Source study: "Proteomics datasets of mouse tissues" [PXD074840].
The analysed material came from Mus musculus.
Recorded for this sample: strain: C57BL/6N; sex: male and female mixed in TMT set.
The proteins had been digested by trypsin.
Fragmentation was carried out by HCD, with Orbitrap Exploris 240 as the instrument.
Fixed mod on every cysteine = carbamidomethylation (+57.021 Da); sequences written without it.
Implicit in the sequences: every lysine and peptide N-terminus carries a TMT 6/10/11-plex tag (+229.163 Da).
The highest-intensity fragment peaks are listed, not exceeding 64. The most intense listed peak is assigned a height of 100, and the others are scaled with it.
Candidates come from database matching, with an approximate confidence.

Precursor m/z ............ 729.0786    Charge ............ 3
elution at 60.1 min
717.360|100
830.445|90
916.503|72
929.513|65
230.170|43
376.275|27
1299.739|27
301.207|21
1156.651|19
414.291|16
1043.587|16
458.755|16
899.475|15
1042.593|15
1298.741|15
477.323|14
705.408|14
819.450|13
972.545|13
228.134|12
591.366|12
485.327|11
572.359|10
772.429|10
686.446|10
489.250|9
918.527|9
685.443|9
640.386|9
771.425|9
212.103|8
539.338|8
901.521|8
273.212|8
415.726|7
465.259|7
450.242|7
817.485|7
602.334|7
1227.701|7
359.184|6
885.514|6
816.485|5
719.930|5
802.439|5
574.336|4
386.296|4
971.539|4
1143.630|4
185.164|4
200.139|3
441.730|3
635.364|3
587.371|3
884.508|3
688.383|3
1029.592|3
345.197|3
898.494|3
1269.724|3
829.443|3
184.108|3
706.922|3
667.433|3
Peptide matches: {"DGSIDLVINLPNNNTK": "99%"}
Precursor mass error: -0.7 ppm
Bonds covered: 14 of 15
Measured neutral mass: 2184.214 Da
Residues the ladder does not order: G2-S3
Explained peaks: 376.275 is y1; 477.323 is y2; 591.366 is y3; 705.408 is y4; 819.450 is y5; 916.503 is y6; 458.755 is y6²⁺; 1029.592 is y7; 1143.630 is y8; 345.197 is b1; 489.250 is b3; 602.334 is b4; 717.360 is b5; 830.445 is b6; 929.513 is b7; 1042.593 is b8; 1269.724 is b10; 574.336 is y3-NH3; 688.383 is y4-NH3; 898.494 is y6-H2O; 899.475 is y6-NH3; 450.242 is y6-NH3²⁺; 901.521 is a7; 184.108 is int PN-CO; 200.139 is int IN-CO; 212.103 is int PN; 228.134 is int IN; 230.170 is intact tag